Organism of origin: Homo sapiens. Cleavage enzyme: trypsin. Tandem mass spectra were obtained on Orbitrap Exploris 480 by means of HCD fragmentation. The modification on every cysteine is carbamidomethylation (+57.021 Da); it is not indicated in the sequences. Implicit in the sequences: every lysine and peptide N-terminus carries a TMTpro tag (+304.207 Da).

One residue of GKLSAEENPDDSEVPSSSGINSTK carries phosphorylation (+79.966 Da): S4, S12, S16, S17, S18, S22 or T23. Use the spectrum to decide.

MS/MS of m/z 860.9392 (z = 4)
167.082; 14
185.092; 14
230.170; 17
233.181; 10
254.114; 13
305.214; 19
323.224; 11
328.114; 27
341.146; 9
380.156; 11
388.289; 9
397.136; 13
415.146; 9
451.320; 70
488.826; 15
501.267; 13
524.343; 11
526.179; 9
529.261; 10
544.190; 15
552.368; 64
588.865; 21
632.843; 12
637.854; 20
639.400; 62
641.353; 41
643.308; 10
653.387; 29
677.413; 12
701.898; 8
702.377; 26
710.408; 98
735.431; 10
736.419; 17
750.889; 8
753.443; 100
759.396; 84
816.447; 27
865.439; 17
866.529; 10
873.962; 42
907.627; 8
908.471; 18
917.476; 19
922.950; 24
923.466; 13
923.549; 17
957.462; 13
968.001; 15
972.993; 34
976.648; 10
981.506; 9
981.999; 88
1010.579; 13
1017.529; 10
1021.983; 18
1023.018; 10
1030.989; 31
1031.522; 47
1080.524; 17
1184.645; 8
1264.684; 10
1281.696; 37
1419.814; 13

Ion evidence (b7 2+ at 702.377, b8 2+ at 759.396 and b11 2+ at 922.950) fits S4, not S12. The assignment to S4 agrees with y10 2+ at 641.353, b8 2+ at 759.396 and y10 at 1281.696, while the assignment to S16 does not. y10 2+ at 641.353, b8 2+ at 759.396 and y10 at 1281.696 will fit S4 but will not fit S17. Localized to S4: GKLS[Phospho]AEENPDDSEVPSSSGINSTK.

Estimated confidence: 95%
Peak identities: 167.08 is int PS-H2O | 185.09 is int PS | 305.21 is whole tag | 328.11 is int PDD | 341.15 is int ENP | 415.15 is int PDDS | 451.32 is y1 | 488.83 is b4-H3PO4 2+ | 524.34 is b5-H3PO4 2+ | 529.26 is int PSSSGI | 544.19 is int PDDSE | 552.37 is y2 | 588.87 is b6-H3PO4 2+ | 632.84 is y10-NH3 2+ | 637.85 is b6 2+ | 639.40 is y3 | 641.35 is y10 2+ | 653.39 is b7-H3PO4 2+ | 702.38 is b7 2+ | 710.41 is b8-H3PO4 2+ | 735.43 is y4-H2O | 736.42 is y4-NH3 | 750.89 is b8-NH3 2+ | 753.44 is y4 | 759.40 is b8 2+ | 816.45 is b10-H3PO4 2+ | 865.44 is b10 2+ | 866.53 is y5 | 873.96 is b11-H3PO4 2+ | 907.63 is b3 | 917.48 is b12-H3PO4 2+ | 922.95 is b11 2+ | 923.55 is y6 | 957.46 is b12-H2O 2+ | 976.65 is b4-H3PO4 | 982.00 is b13-H3PO4 2+ | 1010.58 is y7 | 1021.98 is b13-H2O 2+ | 1030.99 is b13 2+ | 1080.52 is b14 2+ | 1184.65 is y9 | 1281.70 is y10 | 1419.81 is b8-H3PO4